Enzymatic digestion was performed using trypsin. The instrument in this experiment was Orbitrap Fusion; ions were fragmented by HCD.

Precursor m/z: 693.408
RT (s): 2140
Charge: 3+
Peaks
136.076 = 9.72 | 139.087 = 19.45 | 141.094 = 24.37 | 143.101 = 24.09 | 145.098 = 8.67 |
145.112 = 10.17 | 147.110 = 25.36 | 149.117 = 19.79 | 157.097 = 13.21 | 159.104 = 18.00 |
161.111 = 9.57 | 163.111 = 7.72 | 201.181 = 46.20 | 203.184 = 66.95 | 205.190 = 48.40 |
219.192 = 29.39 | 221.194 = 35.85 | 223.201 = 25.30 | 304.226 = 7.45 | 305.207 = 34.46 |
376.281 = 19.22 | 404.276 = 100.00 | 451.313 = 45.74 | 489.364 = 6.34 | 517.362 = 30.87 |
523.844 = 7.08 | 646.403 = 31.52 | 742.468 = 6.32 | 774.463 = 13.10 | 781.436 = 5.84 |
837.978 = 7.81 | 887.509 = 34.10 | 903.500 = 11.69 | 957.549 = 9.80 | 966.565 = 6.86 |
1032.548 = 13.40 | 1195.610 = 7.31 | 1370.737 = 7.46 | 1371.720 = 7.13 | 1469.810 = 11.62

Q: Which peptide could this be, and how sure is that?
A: {"[+304.2054]-VLEQEEYK[+304.2054]K[+304.2054]": "99%"}

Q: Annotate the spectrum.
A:
404.28 → b1
451.31 → y1
646.40 → b3
517.36 → b2
376.28 → a1
1032.55 → b6
774.46 → b4
903.50 → b5
136.08 → Y immonium
837.98 → y8^2
1195.61 → b7
523.84 → y3^2
489.36 → a2
781.44 → y7^2

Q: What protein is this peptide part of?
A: Myosin-4 (MYH4, Q9TV62), residues 498 to 506; the same sequence is also encoded elsewhere (other genes: 33).

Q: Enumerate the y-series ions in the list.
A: y1, y3, y7 and y8.

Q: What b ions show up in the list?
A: b1, b2, b3, b4, b5, b6 and b7.

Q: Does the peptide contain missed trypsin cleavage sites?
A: Yes, 1: after K8.